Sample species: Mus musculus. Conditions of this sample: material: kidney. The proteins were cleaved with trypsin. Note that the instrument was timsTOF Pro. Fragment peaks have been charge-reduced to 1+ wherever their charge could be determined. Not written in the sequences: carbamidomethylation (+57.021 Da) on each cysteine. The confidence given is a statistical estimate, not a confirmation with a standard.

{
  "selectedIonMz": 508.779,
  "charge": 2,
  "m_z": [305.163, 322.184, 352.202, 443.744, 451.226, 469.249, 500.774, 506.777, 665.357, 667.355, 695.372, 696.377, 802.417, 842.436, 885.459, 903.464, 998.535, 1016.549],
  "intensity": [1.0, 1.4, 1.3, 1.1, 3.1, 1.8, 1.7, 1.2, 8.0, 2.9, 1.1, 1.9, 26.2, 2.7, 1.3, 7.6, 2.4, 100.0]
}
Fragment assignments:
y2-NH3: 305.163
y2: 322.184
b3: 352.202
y3: 451.226
y4: 665.357
b5: 695.372
y5: 802.417
b6: 842.436
y6-H2O: 885.459
y6: 903.464
precursor: 1016.549
Best hit: LTHK(+86.04)EFR (highly likely)
PTMs: hydroxyisobutyrylation on K4
Elemental formula: C46H73N13O13
Calculated monoisotopic mass: 1015.5451 Da
Intensity explained: 92%
Bond coverage: 6 of 6
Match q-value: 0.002
Species: Mus musculus